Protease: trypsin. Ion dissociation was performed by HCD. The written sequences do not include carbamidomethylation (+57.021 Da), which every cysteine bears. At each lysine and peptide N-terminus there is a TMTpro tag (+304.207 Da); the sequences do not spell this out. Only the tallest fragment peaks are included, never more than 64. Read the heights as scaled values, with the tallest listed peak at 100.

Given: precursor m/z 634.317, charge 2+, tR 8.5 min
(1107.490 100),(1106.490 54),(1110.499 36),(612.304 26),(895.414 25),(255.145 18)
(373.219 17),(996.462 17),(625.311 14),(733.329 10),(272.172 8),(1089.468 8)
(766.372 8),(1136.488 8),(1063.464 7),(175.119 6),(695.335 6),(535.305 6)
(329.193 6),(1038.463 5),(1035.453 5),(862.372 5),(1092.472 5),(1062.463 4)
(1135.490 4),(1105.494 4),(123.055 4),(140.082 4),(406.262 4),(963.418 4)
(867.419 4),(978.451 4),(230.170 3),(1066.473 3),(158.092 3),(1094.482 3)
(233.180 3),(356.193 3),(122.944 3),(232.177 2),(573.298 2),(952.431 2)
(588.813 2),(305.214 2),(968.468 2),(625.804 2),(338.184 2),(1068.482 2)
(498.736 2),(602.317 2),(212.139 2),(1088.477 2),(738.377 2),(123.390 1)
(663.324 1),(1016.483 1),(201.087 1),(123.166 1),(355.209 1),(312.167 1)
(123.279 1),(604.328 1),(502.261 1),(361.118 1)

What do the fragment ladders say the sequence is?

The neutral mass is 1266.619 Da for the 2+ precursor at m/z 634.317.

y ions, from the C-terminus, starting at water plus a proton (19.018):
y1 175.119: +156.101 = R
y2 272.172: +97.053 = P
y3 373.219: +101.047 = T
y4 502.261: +129.042 = E
y5 573.298: +71.037 = A
y6 733.329: +160.031 = C(+57.02)
y7 862.372: +129.043 = E
Subtract the last y ion from the whole peptide (MH+): 405.25 = T with the terminal +304.21

b-ion ladder, read starting at the N-terminus, from a single proton (1.007):
b1 406.262: +405.255 = T with the terminal +304.21
b2 535.305: +129.043 = E
b3 695.335: +160.030 = C(+57.02)
b4 766.372: +71.037 = A
b5 895.414: +129.042 = E
b6 996.462: +101.048 = T
Subtracting water and the last b ion from MH+: 253.15 = maybe P + R; order not shown

The peptide in the match is TECAETPR, at 1266.620 Da by calculation.

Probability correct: 0.99
Peak annotations:
ion	m/z
y1-17	158.092
y1	175.119
y2-17	255.145
y2	272.172
tag ion	305.214
y3-18	355.209
y3-17	356.193
int ECA	361.118
y3	373.219
b1	406.262
y4	502.261
b2	535.305
y5	573.298
precursor-18^2	625.311
precursor-17^2	625.804
b3	695.335
y6	733.329
a4	738.377
b4	766.372
y7	862.372
a5	867.419
b5	895.414
a6	968.468
b6-18	978.451
b6	996.462